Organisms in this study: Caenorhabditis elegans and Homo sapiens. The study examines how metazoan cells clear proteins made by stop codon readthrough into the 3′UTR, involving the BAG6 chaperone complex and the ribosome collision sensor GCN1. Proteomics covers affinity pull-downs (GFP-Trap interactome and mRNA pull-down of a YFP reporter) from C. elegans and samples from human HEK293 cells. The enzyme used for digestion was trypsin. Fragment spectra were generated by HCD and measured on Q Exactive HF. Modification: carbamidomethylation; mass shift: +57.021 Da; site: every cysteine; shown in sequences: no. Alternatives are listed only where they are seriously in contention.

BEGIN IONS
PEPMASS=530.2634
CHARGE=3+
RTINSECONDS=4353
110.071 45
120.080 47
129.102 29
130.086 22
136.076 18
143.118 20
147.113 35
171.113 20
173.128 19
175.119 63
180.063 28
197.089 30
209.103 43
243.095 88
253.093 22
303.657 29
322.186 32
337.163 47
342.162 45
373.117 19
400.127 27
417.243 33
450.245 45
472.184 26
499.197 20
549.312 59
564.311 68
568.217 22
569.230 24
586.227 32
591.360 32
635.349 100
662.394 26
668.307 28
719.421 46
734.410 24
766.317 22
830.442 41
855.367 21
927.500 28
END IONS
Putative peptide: DHM[Oxidation]VSPTAVAFLER - very high
Formula: C69H109N19O22S
Precursor error: -2.0 ppm
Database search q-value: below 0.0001
Source protein: Syntaxin-10 (STX10, O60499)
Protein positions: 104-117
Species: Homo sapiens
Order not fixed by the main ion series: D1-H2, P6-A8, L12-E13
Ion assignments: y5 = 635.349, y4 = 564.311, y1 = 175.119, F immonium = 120.080, H immonium = 110.071, y3 = 417.243, b5 = 586.227, b3 = 400.127, y6 = 734.410, b7-H2O = 766.317, b5-H2O = 568.217, b2 = 253.093, b8 = 855.367, b4 = 499.197
Another precursor seems to contribute: AHQLVLPPCDVVIK, charge 3, m/z 530.30; its peaks: y1 = 147.113, b2 = 209.103, b3 = 337.163, b4 = 450.245, b5 = 549.312, b6 = 662.394, y7 = 830.442, y8 = 927.500